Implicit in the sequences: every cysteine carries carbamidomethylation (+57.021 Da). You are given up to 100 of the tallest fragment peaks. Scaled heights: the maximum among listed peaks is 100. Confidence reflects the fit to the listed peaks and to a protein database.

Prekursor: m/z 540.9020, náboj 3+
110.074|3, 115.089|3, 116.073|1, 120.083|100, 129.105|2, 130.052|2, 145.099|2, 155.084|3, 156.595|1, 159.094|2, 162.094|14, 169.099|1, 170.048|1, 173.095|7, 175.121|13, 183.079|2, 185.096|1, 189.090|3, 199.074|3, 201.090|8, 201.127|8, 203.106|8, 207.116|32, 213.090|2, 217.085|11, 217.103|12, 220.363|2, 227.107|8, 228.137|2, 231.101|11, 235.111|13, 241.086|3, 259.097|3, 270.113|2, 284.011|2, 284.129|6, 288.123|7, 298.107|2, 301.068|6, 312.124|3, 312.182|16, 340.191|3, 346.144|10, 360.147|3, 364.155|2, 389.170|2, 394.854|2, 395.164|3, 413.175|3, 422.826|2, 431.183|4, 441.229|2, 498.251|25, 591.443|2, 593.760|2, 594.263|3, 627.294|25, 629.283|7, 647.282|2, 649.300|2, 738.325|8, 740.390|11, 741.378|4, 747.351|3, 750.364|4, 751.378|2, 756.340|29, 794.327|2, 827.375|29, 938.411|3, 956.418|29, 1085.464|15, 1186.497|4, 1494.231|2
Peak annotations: [(175.12, "y1 +R"), (312.18, "y2 +H"), (156.60, "y2^2+"), (441.23, "y3 +E"), (498.25, "y4 +G"), (627.29, "y5 +E"), (756.34, "y6 +E"), (827.38, "y7 +A"), (956.42, "y8 +E"), (1085.46, "y9 +E"), (593.76, "y10^2+ +T"), (629.28, "y11^2+ +A"), (235.11, "b2 +FS"), (364.16, "b3 +E"), (794.33, "b7"), (738.33, "y6-H2O"), (938.41, "y8-H2O"), (217.10, "b2-H2O"), (346.14, "b3-H2O"), (647.28, "b6-H2O"), (207.12, "a2"), (145.10, "internal AT-CO"), (155.08, "internal AT-H2O"), (173.10, "internal AT"), (183.08, "internal EA-H2O"), (189.09, "internal SE-CO"), (199.07, "internal SE-H2O"), (201.09, "internal EA"), (203.11, "internal TE-CO"), (213.09, "internal TE-H2O"), (217.09, "internal SE"), (231.10, "internal TE"), (241.09, "internal EE-H2O"), (259.10, "internal EE"), (270.11, "internal SEA-H2O"), (288.12, "internal SEA"), (360.15, "internal TEE"), (389.17, "internal SEAT"), (431.18, "internal EATE"), (110.07, "immonium H"), (120.08, "immonium F"), (594.26, "y10^2+ M+1")]
Hits: {"FSEATEEAEEGEHR": "confident, 99%"}
Precursor mass error: +8.8 ppm | Cleavages seen: 12 of 13

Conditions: The biological material was derived from Homo sapiens. The peptide ions were fragmented by HCD.